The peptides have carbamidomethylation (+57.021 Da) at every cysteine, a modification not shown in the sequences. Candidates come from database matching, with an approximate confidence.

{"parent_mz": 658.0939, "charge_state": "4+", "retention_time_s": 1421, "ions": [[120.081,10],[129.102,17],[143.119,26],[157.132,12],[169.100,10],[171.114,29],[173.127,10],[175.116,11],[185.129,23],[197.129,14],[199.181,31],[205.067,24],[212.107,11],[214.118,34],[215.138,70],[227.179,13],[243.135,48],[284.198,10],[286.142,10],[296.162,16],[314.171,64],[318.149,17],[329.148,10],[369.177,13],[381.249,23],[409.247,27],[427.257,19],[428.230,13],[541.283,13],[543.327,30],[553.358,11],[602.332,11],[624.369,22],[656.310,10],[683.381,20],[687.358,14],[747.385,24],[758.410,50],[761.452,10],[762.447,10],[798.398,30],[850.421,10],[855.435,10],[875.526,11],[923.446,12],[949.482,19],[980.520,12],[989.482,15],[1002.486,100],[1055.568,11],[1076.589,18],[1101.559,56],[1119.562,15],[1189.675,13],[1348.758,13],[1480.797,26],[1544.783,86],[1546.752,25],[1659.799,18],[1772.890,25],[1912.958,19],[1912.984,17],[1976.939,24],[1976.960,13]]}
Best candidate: ELAILLGM[Oxidation]LDPAEKDEKGM[Oxidation]PVTAR (90%)
Modified residues: oxidation on M8 and oxidation on M19; Calculated monoisotopic mass: 2628.3503 Da; Error: -1.4 ppm; Order not shown by the fragments: E1-L2, G7-M8, P11-K14, D15-K17, G18-M19, P20-A23
Identified fragments: 175.116 [y1], 215.138 [a2], 243.135 [b2], 284.198 [internal LLG], 296.162 [b3-H2O], 314.171 [b3], 318.149 [internal LGM[Oxidation]], 409.247 [b4-H2O], 427.257 [b4], 543.327 [y5], 747.385 [y7], 1119.562 [y10], 1544.783 [y14], 1659.799 [y15], 1772.890 [y16], 1912.958 [y18-CH4SO], 1976.939 [y18]

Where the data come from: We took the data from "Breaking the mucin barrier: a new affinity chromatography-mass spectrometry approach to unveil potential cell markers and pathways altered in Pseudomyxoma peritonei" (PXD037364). The study's record names Homo sapiens and Trypanosoma cruzi cruzi. The peptides come from proteins digested with trypsin. The data come from TripleTOF 6600.